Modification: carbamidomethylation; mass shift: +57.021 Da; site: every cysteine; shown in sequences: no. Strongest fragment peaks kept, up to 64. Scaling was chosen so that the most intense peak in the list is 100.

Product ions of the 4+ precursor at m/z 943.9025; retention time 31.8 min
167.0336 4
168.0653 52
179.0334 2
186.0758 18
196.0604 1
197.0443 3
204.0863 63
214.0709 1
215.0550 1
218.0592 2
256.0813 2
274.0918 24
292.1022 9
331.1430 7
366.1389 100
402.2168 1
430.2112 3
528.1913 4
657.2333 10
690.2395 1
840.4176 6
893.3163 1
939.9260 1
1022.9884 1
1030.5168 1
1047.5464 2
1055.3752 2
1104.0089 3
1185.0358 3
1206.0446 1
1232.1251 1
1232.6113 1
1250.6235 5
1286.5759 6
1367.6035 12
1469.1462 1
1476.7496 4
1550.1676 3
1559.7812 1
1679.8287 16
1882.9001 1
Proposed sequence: CGLVPVLAENYNK, glycosylated (about 2296 Da of glycan, composition uncertain)
Match probability: 90%
Close rivals: none
Measured neutral mass: 3771.581 Da
Marked peaks:
1047.5464,y9
218.0592,b2
331.1430,b3
430.2112,b4
1030.5168,y9-NH3
402.2168,a4
168.0653,ox HexNAc-2H2O
186.0758,ox HexNAc-H2O
204.0863,ox HexNAc
366.1389,ox HexHexNAc
528.1913,ox Hex2HexNAc
840.4176,Y1++
1022.9884,Y3++
1104.0089,Y4++
1185.0358,Y5++
1476.7496,Y0
1679.8287,Y1
1882.9001,Y2

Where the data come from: Sample details: material: plasma. enzyme=trypsin. Precursor fragmentation: HCD.